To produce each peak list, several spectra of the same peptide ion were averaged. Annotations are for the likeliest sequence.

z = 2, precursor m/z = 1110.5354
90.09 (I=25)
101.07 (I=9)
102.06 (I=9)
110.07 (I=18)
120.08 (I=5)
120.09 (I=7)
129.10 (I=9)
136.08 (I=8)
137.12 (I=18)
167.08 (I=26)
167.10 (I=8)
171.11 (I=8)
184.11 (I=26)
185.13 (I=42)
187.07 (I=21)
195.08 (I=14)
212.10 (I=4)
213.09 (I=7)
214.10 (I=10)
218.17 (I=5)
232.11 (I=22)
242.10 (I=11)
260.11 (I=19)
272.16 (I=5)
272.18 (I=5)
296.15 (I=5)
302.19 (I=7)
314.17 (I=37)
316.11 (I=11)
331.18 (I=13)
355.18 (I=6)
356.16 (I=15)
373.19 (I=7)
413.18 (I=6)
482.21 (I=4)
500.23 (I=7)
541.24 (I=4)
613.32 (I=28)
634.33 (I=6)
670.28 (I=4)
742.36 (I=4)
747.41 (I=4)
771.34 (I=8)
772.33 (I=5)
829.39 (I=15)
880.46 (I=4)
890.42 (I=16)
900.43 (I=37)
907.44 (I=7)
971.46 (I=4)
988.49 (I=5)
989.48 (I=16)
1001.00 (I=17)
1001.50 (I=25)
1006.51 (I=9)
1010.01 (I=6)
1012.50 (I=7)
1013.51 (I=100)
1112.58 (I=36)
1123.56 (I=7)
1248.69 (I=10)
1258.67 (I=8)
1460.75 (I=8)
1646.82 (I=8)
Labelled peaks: b2 260.11, b3 373.19, y6-H2O 771.34, y6-NH3 772.33, b2-H2O 242.10, b3-H2O 355.18, b3-NH3 356.16, b4-NH3 413.18, b5-H2O 541.24, b6-H2O 670.28, a1 101.07, a2 232.11, imm. E 102.06
ID: QMLGEEM(cam)K(cam)VIASELGEER(cam) - 35%; alternatively QMLGEEM(cam)KVIASELGE(cam)ER(cam) - 5%; alternatively QMLGEEM(cam)KVIASELGEE(cam)R(cam) - 5%; alternatively QMLGEEM(cam)KVIASE(cam)LGEER(cam) - 5%; alternatively none of these - 50%
The peaks do not settle the modification site.

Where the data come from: Taxonomy: Escherichia coli. Ions fragmented via HCD.